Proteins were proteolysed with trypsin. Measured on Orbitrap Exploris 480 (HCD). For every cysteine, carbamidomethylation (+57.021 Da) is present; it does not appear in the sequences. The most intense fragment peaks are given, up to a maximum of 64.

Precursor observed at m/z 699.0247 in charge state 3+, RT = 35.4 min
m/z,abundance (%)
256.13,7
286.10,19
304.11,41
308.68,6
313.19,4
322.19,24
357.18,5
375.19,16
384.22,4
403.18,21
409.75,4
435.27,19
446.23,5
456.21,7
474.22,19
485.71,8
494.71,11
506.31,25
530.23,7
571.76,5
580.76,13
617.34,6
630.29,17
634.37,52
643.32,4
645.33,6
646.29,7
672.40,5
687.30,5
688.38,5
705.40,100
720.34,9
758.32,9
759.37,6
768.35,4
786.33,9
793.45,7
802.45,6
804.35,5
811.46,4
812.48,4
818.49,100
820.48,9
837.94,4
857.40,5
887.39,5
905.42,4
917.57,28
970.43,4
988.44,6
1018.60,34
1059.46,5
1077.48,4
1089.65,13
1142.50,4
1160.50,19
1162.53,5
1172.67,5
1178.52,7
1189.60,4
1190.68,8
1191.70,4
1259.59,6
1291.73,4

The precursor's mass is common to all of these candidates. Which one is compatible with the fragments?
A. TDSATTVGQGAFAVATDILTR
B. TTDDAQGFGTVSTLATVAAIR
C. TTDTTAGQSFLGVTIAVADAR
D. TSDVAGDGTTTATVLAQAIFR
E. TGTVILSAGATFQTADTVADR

D fits best. Matched ions (b and y): 1 for A, 0 for B, 0 for C, 17 for D and 1 for E.

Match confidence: 0.99
Ion assignments: 322.19 y2 | 435.27 y3 | 506.31 y4 | 634.37 y5 | 705.40 y6 | 818.49 y7 | 409.75 y7^2 | 917.57 y8 | 1018.60 y9 | 1089.65 y10 | 1291.73 y12 | 304.11 b3 | 403.18 b4 | 474.22 b5 | 804.35 b9 | 1077.48 b12 | 1178.52 b13 | 617.34 y5-17 | 688.38 y6-17 | 1172.67 y11-18 | 837.94 y17-18^2 | 286.10 b3-18 | 456.21 b5-18 | 786.33 b9-18 | 1059.46 b12-18 | 1160.50 b13-18 | 1259.59 b14-18 | 446.23 a5 | 313.19 int(LAQ) | 384.22 int(LAQA)